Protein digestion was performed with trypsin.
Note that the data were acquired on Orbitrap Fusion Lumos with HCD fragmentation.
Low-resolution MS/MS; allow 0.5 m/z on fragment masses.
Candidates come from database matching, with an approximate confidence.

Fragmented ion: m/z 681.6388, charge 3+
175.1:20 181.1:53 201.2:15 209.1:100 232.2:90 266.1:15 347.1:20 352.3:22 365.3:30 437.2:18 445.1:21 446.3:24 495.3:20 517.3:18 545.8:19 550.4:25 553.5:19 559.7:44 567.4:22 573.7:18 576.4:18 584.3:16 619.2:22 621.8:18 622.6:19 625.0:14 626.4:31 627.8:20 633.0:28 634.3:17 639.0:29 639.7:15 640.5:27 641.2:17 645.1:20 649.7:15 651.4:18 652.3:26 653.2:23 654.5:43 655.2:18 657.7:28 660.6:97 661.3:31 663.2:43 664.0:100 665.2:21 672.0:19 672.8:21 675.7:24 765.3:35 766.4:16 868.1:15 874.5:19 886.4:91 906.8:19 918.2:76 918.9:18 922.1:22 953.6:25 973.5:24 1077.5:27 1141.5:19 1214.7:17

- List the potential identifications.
  HAGVSAELHSNM[Oxidation]EM[Oxidation]AVDGR (confidence 99%)

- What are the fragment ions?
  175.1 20 y1
181.1 53 a2
201.2 15 ?
209.1 100 b2
232.2 90 y2
266.1 15 b3
347.1 20 y3
352.3 22 ?
365.3 30 b4
437.2 18 ?
445.1 21 ?
446.3 24 y4
495.3 20 b10^2 or a6
517.3 18 y5
545.8 19 ?
550.4 25 ?
553.5 19 ?
559.7 44 ?
567.4 22 ?
573.7 18 ?
576.4 18 ?
584.3 16 ?
619.2 22 ?
621.8 18 ?
622.6 19 ?
625.0 14 ?
626.4 31 ?
627.8 20 ?
633.0 28 ?
634.3 17 b7-H2O
639.0 29 ?
639.7 15 y11^2
640.5 27 ?
641.2 17 ?
645.1 20 ?
649.7 15 ?
651.4 18 ?
652.3 26 b7
653.2 23 ?
654.5 43 ?
655.2 18 ?
657.7 28 ?
660.6 97 ?
661.3 31 ?
663.2 43 ?
664.0 100 ?
665.2 21 ?
672.0 19 ?
672.8 21 ?
675.7 24 parent-H2O^3
765.3 35 b8
766.4 16 b8+i
868.1 15 ?
874.5 19 ?
886.4 91 ?
906.8 19 ?
918.2 76 y17^2
918.9 18 ?
922.1 22 ?
953.6 25 y18^2
973.5 24 ?
1077.5 27 ?
1141.5 19 y10
1214.7 17 ?

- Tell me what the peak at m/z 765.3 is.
  The peak at m/z 765.3 is b8: the first 8 residues (HAGVSAEL), charge 1+.